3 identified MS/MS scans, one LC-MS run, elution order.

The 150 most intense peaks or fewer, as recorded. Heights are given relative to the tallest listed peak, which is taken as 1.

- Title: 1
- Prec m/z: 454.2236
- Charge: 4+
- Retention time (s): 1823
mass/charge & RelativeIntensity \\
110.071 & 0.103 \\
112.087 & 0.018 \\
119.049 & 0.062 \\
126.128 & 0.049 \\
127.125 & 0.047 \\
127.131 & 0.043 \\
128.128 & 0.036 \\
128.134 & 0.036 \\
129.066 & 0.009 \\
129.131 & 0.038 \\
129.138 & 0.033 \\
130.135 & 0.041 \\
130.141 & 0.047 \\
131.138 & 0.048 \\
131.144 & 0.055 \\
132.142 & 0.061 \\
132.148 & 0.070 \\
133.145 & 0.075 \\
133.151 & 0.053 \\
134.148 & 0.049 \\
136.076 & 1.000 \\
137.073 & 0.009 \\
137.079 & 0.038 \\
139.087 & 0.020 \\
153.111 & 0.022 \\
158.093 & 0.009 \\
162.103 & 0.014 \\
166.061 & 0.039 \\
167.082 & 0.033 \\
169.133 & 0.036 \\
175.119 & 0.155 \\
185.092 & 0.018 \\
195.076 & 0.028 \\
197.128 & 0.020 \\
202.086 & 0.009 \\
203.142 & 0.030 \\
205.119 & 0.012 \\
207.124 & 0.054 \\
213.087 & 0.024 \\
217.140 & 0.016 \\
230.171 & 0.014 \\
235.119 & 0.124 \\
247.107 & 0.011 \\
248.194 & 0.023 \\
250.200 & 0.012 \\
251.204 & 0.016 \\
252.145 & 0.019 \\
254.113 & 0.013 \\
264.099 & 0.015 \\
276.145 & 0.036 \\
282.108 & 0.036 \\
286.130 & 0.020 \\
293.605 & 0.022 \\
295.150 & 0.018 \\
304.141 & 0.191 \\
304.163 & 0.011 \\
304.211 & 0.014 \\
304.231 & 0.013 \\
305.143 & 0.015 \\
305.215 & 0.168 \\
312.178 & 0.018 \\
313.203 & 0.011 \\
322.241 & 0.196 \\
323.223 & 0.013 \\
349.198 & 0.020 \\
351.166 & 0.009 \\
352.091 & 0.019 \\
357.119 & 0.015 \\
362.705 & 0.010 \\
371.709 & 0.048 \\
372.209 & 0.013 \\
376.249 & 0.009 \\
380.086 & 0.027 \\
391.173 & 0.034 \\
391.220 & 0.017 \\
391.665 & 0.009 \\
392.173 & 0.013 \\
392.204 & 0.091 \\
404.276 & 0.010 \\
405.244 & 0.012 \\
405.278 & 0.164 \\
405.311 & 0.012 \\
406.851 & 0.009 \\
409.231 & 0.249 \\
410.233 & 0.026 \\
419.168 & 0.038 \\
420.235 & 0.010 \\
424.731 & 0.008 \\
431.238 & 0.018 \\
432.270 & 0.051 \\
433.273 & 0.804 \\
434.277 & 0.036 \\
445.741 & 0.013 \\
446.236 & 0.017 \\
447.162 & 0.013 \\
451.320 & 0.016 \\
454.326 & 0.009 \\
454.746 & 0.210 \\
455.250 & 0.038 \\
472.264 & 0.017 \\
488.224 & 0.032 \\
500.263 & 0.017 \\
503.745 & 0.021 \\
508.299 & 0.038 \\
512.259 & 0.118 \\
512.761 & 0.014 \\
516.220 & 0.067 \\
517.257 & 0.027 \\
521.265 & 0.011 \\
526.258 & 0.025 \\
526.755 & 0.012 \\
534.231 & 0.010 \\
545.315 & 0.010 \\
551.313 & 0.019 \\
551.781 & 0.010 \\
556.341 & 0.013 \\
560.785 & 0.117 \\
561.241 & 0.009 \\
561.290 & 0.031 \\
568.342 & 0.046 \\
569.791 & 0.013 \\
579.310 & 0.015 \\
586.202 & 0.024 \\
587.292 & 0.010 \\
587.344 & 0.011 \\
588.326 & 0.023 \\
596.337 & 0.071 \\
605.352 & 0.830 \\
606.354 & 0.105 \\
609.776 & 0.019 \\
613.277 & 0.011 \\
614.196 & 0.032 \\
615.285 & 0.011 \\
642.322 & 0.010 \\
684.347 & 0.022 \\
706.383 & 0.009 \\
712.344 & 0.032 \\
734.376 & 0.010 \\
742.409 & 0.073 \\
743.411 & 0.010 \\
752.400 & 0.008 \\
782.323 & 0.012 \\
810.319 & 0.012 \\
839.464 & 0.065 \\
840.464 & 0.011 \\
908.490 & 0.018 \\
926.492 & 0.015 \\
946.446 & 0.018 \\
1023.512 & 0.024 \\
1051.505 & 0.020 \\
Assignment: (+304.21)-QYPDS(+79.97)PHPVPHR
Probability correct: 99%
Elemental formula: C72[13C]7H118N21[15N]2O24P
Peaks accounted for: 175.119 = y_1, 312.178 = y_2, 409.231 = y_3, 205.119 = y_3^2, 508.299 = y_4, 605.352 = y_5, 742.409 = y_6, 371.709 = y_6^2, 839.464 = y_7, 420.235 = y_7^2, 609.776 = y_10^2, 406.851 = y_10^3, 433.273 = b_1, 596.337 = b_2, 158.093 = y_1-NH3, 295.150 = y_2-NH3, 391.220 = y_3-H2O, 392.204 = y_3-NH3, 588.326 = y_5-NH3, 908.490 = y_8-H3PO4, 1023.512 = y_9-H3PO4, 512.259 = y_9-H3PO4^2, 560.785 = y_10-H3PO4^2, 642.322 = y_11-H3PO4^2, 579.310 = b_2-NH3, 405.278 = a_1, 568.342 = a_2, 169.133 = int(PV-CO), 185.092 = int(PD-CO), 197.128 = int(PV), 207.124 = int(PH-CO), 213.087 = int(PD), 235.119 = int(PH), 380.086 = int(PDS(+79.97)), 431.238 = int(PHPV), 614.196 = int(PDS(+79.97)PH), 110.071 = imm H, 112.087 = imm R-NH3, 136.076 = imm Y, 305.215 = tag ion, 126.128 = reporter, 127.125 = reporter, 127.131 = reporter, 128.128 = reporter, 128.134 = reporter, 129.131 = reporter, 129.138 = reporter, 130.135 = reporter, 130.141 = reporter, 131.138 = reporter, 131.144 = reporter, 132.142 = reporter, 132.148 = reporter, 133.145 = reporter, 133.151 = reporter, 134.148 = reporter, 137.079 = imm Y iso1, 372.209 = y_6^2 iso1, 410.233 = y_3 iso1, 434.277 = b_1 iso1, 512.761 = y_9-H3PO4^2 iso1, 561.290 = y_10-H3PO4^2 iso1, 606.354 = y_5 iso1, 743.411 = y_6 iso1, 840.464 = y_7 iso1

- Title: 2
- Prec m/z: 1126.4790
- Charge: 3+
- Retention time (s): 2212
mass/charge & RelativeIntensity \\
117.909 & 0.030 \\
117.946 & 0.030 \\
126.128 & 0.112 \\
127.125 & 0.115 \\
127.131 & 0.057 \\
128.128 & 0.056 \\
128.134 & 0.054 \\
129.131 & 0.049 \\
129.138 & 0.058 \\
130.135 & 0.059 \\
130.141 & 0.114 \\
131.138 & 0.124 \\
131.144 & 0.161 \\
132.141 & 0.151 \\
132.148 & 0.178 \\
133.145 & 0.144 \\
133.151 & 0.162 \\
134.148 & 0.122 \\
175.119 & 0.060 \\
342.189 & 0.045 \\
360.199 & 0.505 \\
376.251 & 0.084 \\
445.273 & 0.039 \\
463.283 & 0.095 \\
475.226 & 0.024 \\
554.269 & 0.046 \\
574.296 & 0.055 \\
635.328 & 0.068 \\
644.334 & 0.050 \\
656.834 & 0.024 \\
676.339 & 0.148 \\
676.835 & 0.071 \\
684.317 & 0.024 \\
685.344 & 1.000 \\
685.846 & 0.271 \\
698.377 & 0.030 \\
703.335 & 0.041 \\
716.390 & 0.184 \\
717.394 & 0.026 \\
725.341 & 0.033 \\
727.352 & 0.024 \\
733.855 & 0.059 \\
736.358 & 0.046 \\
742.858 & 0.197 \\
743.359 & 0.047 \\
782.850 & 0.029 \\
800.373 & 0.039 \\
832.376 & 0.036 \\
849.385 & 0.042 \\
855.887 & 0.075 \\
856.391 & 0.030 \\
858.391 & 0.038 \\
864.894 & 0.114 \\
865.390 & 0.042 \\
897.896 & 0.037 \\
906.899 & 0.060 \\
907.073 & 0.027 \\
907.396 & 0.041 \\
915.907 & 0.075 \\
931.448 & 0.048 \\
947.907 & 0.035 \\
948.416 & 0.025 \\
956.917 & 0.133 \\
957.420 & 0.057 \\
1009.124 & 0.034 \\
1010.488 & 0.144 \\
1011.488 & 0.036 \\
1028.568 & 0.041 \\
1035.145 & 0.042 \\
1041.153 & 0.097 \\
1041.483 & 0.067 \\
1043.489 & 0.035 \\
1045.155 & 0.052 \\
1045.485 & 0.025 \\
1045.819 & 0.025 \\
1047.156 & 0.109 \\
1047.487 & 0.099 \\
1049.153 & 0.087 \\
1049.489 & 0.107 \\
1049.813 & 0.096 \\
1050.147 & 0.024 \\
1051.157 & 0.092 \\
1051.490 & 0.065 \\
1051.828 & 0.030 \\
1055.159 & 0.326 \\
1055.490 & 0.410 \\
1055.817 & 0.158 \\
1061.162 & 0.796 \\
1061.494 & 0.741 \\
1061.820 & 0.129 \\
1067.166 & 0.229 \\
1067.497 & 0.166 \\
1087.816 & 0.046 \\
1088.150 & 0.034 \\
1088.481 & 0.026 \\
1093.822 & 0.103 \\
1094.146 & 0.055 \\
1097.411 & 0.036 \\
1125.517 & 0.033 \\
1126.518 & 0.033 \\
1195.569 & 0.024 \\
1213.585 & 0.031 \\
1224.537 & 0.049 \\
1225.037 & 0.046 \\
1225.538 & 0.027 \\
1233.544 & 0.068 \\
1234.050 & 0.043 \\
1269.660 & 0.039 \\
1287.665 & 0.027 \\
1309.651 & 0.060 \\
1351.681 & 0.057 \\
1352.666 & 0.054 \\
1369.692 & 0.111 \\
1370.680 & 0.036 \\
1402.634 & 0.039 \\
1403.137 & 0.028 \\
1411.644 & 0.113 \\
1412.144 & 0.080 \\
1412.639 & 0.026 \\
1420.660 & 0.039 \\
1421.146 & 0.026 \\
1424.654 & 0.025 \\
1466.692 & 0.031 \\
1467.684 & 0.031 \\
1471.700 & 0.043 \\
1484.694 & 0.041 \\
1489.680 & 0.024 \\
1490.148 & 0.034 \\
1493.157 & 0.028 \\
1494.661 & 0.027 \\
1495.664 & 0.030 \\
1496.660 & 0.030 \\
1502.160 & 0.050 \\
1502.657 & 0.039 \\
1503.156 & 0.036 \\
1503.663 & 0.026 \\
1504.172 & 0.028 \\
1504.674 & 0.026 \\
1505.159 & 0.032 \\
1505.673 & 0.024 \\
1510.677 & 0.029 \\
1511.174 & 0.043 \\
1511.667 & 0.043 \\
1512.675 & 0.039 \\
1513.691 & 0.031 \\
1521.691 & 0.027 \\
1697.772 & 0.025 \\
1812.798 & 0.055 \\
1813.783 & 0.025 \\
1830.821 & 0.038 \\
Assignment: (+304.21)-ASPSS(+79.97)PGRQDS(+79.97)DEDDGPQRVEEVDQGR
Probability correct: 85%
Not ruled out: (+304.21)-ASPS(+79.97)SPGRQDS(+79.97)DEDDGPQRVEEVDQGR [10%]
Positional isomers that this scan does not fully resolve.
Elemental formula: C122[13C]7H208N40[15N]2O60P2
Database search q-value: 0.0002
Peaks accounted for (first sequence): 175.119 = y_1, 360.199 = y_3, 475.226 = y_4, 574.296 = y_5, 703.335 = y_6, 832.376 = y_7, 931.448 = y_8, 656.834 = y_11^2, 1369.692 = y_12, 685.344 = y_12^2, 742.858 = y_13^2, 800.373 = y_14^2, 864.894 = y_15^2, 376.251 = b_1, 463.283 = b_2, 684.317 = b_10^2, 342.189 = y_3-H2O, 1351.681 = y_12-H2O, 1352.666 = y_12-NH3, 676.339 = y_12-H2O^2, 1466.692 = y_13-H2O, 1467.684 = y_13-NH3, 733.855 = y_13-H2O^2, 855.887 = y_15-H2O^2, 956.917 = y_17-H3PO4^2, 1233.544 = y_22-H3PO4^2, 445.273 = b_2-H2O, 716.390 = b_5-H3PO4, 1269.660 = b_10-H3PO4, 635.328 = b_10-H3PO4^2, 1224.537 = b_20-H3PO4^2, 1093.822 = precursor-H3PO4^3, 554.269 = int(PGRQD), 126.128 = reporter, 127.125 = reporter, 127.131 = reporter, 128.128 = reporter, 128.134 = reporter, 129.131 = reporter, 129.138 = reporter, 130.135 = reporter, 130.141 = reporter, 131.138 = reporter, 131.144 = reporter, 132.141 = reporter, 132.148 = reporter, 133.145 = reporter, 133.151 = reporter, 134.148 = reporter, 676.835 = y_12-H2O^2 iso1, 685.846 = y_12^2 iso1, 717.394 = b_5-H3PO4 iso1, 743.359 = y_13^2 iso1, 856.391 = y_15-H2O^2 iso1, 865.390 = y_15^2 iso1, 957.420 = y_17-H3PO4^2 iso1, 1225.037 = b_20-H3PO4^2 iso1, 1225.538 = b_20-H3PO4^2 iso2, 1234.050 = y_22-H3PO4^2 iso1

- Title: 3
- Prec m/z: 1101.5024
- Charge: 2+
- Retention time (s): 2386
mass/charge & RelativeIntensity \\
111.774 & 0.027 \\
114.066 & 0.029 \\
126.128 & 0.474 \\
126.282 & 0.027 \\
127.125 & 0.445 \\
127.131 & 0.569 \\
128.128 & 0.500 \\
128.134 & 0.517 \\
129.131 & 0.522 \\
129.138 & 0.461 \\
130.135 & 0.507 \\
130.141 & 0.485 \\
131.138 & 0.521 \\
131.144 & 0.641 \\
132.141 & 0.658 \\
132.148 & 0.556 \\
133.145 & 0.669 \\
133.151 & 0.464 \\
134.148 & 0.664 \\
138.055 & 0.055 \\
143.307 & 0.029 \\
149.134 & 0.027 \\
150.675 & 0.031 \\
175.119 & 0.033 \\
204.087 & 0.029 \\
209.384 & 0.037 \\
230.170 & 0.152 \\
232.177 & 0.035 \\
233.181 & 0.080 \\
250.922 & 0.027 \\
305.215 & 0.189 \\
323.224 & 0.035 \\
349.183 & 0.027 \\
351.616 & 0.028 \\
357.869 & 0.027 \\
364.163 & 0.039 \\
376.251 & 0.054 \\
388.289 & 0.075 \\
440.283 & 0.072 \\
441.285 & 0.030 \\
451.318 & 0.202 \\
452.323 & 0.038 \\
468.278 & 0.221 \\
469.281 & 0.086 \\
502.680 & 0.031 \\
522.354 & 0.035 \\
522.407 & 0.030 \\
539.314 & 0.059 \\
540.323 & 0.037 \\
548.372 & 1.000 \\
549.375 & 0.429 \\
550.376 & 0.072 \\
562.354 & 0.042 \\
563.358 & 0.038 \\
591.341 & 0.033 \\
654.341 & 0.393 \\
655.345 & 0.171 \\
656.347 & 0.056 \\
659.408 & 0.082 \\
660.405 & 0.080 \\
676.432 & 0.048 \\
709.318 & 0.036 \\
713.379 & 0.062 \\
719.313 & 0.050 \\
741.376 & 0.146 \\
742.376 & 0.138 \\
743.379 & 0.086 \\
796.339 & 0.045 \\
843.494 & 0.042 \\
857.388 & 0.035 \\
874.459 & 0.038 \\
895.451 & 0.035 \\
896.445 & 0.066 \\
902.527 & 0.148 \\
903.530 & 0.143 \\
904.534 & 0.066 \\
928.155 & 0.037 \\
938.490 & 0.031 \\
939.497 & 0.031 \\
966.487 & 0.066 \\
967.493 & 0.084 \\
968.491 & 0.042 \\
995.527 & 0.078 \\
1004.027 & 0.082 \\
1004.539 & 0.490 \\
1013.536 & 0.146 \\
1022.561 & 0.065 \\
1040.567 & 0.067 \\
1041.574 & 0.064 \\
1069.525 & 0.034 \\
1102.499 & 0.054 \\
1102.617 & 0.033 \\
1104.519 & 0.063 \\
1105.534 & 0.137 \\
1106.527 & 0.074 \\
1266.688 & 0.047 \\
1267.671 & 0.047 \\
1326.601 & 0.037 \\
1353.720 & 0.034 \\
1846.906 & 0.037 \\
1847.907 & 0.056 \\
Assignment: (+304.21)-YADSPGAS(+79.97)S(+79.97)PEQPK(+304.21)
Probability correct: 99%
Elemental formula: C77[13C]14H144N18[15N]4O36P2
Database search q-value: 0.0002
Peaks accounted for: 451.318 = y_1, 548.372 = y_2, 676.432 = y_3, 902.527 = y_5, 1069.525 = y_6, 468.278 = b_1, 539.314 = b_2, 654.341 = b_3, 741.376 = b_4, 895.451 = b_6, 966.487 = b_7, 659.408 = y_3-NH3, 440.283 = a_1, 713.379 = a_4, 938.490 = a_7, 305.215 = tag ion, 126.128 = reporter, 127.125 = reporter, 127.131 = reporter, 128.128 = reporter, 128.134 = reporter, 129.131 = reporter, 129.138 = reporter, 130.135 = reporter, 130.141 = reporter, 131.138 = reporter, 131.144 = reporter, 132.141 = reporter, 132.148 = reporter, 133.145 = reporter, 133.151 = reporter, 134.148 = reporter, 441.285 = a_1 iso1, 452.323 = y_1 iso1, 469.281 = b_1 iso1, 540.323 = b_2 iso1, 549.375 = y_2 iso1, 550.376 = y_2 iso2, 655.345 = b_3 iso1, 656.347 = b_3 iso2, 742.376 = b_4 iso1, 743.379 = b_4 iso2, 903.530 = y_5 iso1, 904.534 = y_5 iso2, 939.497 = a_7 iso1

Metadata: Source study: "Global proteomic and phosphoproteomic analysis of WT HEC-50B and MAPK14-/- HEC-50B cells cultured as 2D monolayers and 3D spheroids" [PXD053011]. Organism(s): Homo sapiens. Sample conditions: strain: HEC-50B; material: cells; time: 12 days culture; extract: phosphopeptides (Fe-NTA enrichment); mixed conditions: wild type and MAPK14 knockout, 2D monolayer and 3D spheroid; fraction: 1. Digested with trypsin. MS instrument: Orbitrap Exploris 480 | fragmentation: HCD.